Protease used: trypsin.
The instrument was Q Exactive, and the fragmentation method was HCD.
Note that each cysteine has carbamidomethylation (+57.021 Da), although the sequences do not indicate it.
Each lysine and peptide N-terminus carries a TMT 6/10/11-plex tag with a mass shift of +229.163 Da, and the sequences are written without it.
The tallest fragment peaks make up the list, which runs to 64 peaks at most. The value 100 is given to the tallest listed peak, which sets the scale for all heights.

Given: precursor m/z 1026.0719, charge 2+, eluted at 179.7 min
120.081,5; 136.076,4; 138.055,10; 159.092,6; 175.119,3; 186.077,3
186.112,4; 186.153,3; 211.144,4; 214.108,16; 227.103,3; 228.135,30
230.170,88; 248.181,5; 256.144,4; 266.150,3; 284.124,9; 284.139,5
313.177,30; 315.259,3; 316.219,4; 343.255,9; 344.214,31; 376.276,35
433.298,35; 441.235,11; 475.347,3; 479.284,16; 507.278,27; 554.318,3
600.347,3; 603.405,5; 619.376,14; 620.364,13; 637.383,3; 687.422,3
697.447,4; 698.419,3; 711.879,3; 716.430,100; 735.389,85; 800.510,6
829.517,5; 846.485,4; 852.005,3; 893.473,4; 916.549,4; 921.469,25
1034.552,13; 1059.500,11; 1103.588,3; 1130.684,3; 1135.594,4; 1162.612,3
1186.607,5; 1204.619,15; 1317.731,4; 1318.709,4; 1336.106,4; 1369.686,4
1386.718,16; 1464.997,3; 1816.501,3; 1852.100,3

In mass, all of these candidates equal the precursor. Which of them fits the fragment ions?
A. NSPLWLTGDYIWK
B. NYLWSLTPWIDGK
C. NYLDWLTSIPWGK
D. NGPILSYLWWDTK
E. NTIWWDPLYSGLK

C

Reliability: 99%
Annotation:
  136.076 Y immonium
  159.092 W immonium
  211.144 int IP
  230.170 whole tag
  256.144 int PW-CO
  284.139 int PW
  316.219 a(1)
  344.214 b(1)
  376.276 y(1)
  433.298 y(2)
  479.284 a(2)
  507.278 b(2)
  619.376 y(3)
  620.364 b(3)
  698.419 y(4)-H2O
  716.430 y(4)
  735.389 b(4)
  829.517 y(5)
  893.473 a(5)
  916.549 y(6)
  921.469 b(5)
  1034.552 b(6)
  1130.684 y(8)
  1135.594 b(7)
  1204.619 b(8)-H2O